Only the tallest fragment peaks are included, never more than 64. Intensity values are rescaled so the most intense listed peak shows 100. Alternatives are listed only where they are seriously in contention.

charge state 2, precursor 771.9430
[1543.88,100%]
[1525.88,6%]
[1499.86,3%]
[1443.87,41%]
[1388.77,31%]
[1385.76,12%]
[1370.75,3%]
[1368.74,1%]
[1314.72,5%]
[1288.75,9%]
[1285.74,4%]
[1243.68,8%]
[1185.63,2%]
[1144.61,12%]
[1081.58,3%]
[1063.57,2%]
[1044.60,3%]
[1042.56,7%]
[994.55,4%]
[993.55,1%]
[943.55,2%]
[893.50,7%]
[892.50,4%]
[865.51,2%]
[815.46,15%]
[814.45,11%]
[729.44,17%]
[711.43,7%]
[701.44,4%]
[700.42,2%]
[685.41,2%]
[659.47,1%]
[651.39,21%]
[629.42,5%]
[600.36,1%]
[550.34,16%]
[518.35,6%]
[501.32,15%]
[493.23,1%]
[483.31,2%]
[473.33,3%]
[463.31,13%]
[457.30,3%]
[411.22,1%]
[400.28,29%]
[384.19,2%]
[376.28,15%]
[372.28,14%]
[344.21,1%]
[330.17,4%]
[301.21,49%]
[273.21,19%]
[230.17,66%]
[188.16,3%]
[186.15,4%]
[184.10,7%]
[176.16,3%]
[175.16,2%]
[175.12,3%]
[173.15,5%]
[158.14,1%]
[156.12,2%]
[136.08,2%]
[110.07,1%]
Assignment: (tmt)-AVTK(succ)YTSSK(tmt) - good, 90%
Formula: C63[13C]8H117N13[15N]2O22; Calculated mass: 1541.8707 Da; Mass error: +0.5 ppm; Share of listed intensity explained: 48%; Cleavages seen: 8 of 8; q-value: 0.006; Observed mass: 1541.871 Da
Peak annotations: 136.08 imm Y, 230.17 tag ion, 273.21 a1+, 301.21 b1+, 372.28 a2+, 376.28 y1+, 400.28 b2+, 463.31 y2+, 473.33 a3+, 483.31 b3-H2O+, 493.23 internal TK(succ)Y, 501.32 b3+, 550.34 y3+, 651.39 y4+, 701.44 a4+, 711.43 b4-H2O+, 729.44 b4+, 814.45 y5+, 892.50 b5+, 993.55 b6+, 1042.56 y6+

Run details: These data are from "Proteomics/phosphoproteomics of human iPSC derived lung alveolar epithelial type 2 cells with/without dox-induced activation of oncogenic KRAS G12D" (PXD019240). The sample analysed here came from Homo sapiens. The sample: strain: iPSC line with NKX2-1 GFP and SFTPC tdTomato reporters; material: iPSC-derived alveolar epithelial type 2 cells; genotype: doxycycline-inducible KRAS G12D in AAVS1; extract: whole proteome; tmt mix: doxycycline vs vehicle. Digestion was done with trypsin. Spectrometer: Q Exactive HF-X. Fragments with a clear isotope pattern were recalculated as singly charged ions.